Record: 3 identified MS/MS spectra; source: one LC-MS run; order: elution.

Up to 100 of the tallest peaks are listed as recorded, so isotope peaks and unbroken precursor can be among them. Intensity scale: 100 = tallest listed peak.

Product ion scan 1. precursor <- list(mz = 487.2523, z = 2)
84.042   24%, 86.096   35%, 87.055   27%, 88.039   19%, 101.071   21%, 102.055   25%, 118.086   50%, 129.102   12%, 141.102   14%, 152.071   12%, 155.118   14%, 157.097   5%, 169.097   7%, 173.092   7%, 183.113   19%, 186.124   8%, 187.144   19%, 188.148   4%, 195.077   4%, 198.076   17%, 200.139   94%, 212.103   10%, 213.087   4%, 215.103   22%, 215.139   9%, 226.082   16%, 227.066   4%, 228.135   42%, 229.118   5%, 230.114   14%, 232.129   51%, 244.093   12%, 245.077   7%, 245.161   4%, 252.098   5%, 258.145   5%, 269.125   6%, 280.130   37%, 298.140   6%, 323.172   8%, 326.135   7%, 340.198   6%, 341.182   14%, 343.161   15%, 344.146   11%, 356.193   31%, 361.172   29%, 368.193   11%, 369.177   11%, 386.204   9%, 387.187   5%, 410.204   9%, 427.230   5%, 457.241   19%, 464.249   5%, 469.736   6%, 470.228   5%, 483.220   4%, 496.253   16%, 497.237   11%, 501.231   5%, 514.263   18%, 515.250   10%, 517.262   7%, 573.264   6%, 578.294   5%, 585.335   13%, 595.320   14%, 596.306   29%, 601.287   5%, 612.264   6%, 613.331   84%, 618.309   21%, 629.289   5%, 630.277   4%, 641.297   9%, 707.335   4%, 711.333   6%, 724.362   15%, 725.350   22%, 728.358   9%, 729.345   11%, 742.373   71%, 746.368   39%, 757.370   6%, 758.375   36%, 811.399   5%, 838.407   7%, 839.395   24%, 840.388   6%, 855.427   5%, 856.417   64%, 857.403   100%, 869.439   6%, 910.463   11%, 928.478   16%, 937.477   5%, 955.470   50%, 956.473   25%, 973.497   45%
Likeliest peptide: NIQTGVENV
Confidence: 0.99
Organism: Homo sapiens
Order not shown by the fragments: N1-I2
Peak assignments:
  86.096 imm L/I
  87.055 a1
  101.071 imm Q
  102.055 imm E
  118.086 y1
  129.102 GV-CO internal
  157.097 GV internal
  200.139 a2
  212.103 QT-H2O internal
  215.103 y2-NH3
  226.082 EN-H2O internal
  228.135 b2
  229.118 VE internal
  230.114 QT internal
  232.129 y2
  244.093 EN internal
  258.145 TGV internal
  343.161 y3-H2O
  344.146 y3-NH3
  356.193 b3
  361.172 y3
  386.204 QTGV internal
  387.187 TGVE internal
  457.241 b4
  496.253 b5-H2O
  497.237 b5-NH3
  514.263 b5
  517.262 y5
  585.335 a6
  595.320 b6-H2O
  596.306 b6-NH3
  601.287 y6-NH3
  613.331 b6
  618.309 y6
  724.362 b7-H2O
  725.350 b7-NH3
  728.358 y7-H2O
  729.345 y7-NH3
  742.373 b7
  746.368 y7
  838.407 b8-H2O
  839.395 b8-NH3
  856.417 b8
  973.497 prec

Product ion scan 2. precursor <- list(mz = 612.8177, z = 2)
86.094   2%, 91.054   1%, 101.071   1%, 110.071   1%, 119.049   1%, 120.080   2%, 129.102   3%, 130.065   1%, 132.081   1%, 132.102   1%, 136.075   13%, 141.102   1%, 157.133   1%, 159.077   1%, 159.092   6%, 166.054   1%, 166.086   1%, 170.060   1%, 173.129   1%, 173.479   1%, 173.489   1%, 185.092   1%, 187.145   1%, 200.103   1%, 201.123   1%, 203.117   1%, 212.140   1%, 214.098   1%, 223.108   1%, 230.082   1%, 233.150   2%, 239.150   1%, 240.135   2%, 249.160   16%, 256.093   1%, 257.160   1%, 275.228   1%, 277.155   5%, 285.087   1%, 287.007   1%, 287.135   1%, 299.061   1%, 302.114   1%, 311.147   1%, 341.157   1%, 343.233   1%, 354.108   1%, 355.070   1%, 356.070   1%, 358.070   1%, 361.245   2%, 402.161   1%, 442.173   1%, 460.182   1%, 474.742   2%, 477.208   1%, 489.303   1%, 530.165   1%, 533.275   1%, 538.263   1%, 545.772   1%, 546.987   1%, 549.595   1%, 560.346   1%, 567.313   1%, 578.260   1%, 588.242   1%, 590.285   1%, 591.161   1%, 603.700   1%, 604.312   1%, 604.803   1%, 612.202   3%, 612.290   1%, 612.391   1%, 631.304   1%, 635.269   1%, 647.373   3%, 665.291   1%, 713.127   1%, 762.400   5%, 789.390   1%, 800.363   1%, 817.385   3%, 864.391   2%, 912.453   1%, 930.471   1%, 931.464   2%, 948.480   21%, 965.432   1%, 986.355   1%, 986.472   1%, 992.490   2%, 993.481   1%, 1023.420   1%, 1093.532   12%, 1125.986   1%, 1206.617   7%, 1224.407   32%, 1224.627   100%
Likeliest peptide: YIWDSAQKTL
Confidence: 0.99
Organism: Homo sapiens
Order not shown by the fragments: Y1-I2
Peak assignments:
  101.071 imm Q
  132.102 y1
  136.075 imm Y
  159.092 imm W
  233.150 y2
  249.160 a2
  277.155 b2
  287.135 SAQ internal
  343.233 y3-H2O
  361.245 y3
  402.161 DSAQ internal
  460.182 WDSA internal
  474.742 y8++
  489.303 y4
  538.263 b9-H2O++
  560.346 y5
  578.260 b4
  647.373 y6
  665.291 b5
  762.400 y7
  864.391 b7
  930.471 y8-H2O
  948.480 y8
  992.490 b8
  1093.532 b9
  1224.627 prec

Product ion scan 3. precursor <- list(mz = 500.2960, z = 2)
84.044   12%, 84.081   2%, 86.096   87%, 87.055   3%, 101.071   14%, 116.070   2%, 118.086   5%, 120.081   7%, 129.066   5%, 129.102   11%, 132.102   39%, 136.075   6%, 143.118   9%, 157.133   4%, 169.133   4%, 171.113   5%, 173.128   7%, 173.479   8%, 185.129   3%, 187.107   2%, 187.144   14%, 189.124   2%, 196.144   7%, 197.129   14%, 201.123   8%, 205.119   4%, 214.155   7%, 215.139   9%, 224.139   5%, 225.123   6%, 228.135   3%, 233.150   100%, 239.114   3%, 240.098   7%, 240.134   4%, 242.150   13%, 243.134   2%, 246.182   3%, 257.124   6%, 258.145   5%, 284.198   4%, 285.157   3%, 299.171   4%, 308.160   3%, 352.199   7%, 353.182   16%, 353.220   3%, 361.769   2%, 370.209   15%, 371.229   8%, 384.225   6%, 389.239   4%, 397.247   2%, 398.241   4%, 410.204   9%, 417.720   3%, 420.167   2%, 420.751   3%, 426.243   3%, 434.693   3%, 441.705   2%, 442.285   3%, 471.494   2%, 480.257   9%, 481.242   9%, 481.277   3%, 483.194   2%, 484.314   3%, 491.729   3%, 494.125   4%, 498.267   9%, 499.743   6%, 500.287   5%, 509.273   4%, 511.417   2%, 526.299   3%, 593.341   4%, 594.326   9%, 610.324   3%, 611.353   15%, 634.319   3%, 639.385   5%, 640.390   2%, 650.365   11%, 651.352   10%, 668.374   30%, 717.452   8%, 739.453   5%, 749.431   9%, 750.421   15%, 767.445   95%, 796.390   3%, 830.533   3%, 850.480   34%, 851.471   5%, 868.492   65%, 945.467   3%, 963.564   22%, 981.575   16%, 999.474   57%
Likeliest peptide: QLQQLGVTL
Confidence: 0.99
Organism: Homo sapiens
Order not shown by the fragments: Q1-L2
Peak assignments:
  84.044 imm Q-NH3
  86.096 imm L/I
  101.071 a1
  132.102 y1
  143.118 LG-CO internal
  171.113 LG internal
  173.128 VT-CO internal
  201.123 VT internal
  214.155 a2
  215.139 y2-H2O
  224.139 b2-H2O
  225.123 b2-NH3
  233.150 y2
  240.134 GVT-H2O internal
  242.150 b2
  257.124 QQ internal
  258.145 GVT internal
  299.171 QLG internal
  352.199 b3-H2O
  353.182 b3-NH3
  370.209 b3
  371.229 y4-H2O
  389.239 y4
  398.241 QLGV internal
  480.257 b4-H2O
  481.242 b4-NH3
  484.314 y5-H2O
  498.267 b4
  593.341 b5-H2O
  594.326 b5-NH3
  611.353 b5
  650.365 b6-H2O
  651.352 b6-NH3
  668.374 b6
  739.453 a7
  749.431 b7-H2O
  750.421 b7-NH3
  767.445 b7
  850.480 b8-H2O
  851.471 b8-NH3
  868.492 b8

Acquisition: The sample derives from Homo sapiens. Sample details: run type: fraction series; strain: SK-N-MC expressing HLA-A*02:01; material: cells; health: Ewing sarcoma; treatment: untreated; extract: HLA class I peptides (bb7.2 immunoprecipitation); fraction: 3. Enzyme: none (no digestion step). The data come from Orbitrap Fusion.